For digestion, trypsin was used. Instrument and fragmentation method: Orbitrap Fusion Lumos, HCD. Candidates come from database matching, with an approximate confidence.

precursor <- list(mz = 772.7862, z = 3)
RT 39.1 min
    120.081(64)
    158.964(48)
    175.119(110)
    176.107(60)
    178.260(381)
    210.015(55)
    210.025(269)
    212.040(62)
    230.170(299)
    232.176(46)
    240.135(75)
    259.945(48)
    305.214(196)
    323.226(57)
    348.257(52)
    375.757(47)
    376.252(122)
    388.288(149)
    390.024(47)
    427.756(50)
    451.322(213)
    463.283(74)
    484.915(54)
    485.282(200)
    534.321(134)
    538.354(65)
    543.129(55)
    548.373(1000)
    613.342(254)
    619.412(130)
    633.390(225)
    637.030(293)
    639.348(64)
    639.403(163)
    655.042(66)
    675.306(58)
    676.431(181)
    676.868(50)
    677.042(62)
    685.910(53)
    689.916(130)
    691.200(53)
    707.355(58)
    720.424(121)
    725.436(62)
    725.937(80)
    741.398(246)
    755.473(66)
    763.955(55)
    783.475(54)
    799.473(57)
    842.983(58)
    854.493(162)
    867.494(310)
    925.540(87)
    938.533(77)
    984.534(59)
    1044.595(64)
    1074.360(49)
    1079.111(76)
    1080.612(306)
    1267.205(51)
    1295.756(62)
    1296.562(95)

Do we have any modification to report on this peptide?
Yes. The peptide carries the following: a TMTpro tag on the N-terminus, a TMTpro tag on K8 and a TMTpro tag on K14.

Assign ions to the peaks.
{"y1 +K(+304.21)": 451.32, "y2 +S": 538.35, "y3 +T": 639.40, "y5 +PM": 867.49, "y6 +A": 938.53, "b1 +(+304.21)-A": 376.25, "b2 +S": 463.28, "b3 +A": 534.32, "b4 +V": 633.39, "b5 +S": 720.42, "b8++ +PEK(+304.21)": 689.92, "b9++ +A": 725.44, "b6-H2O": 799.47, "a1": 348.26, "cleaved tag": 305.21, "b9++ iso1": 725.94}

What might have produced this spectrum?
{"(+304.21)-ASAVSPEK(+304.21)APMTSK(+304.21)": "99%"}

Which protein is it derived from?
Treacle protein (Tcof1, O08784), residues 1212 to 1225.

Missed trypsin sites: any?
The count is 1, after K8.

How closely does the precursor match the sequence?
Calculation gives m/z 772.7853, hence an error of +1.2 ppm.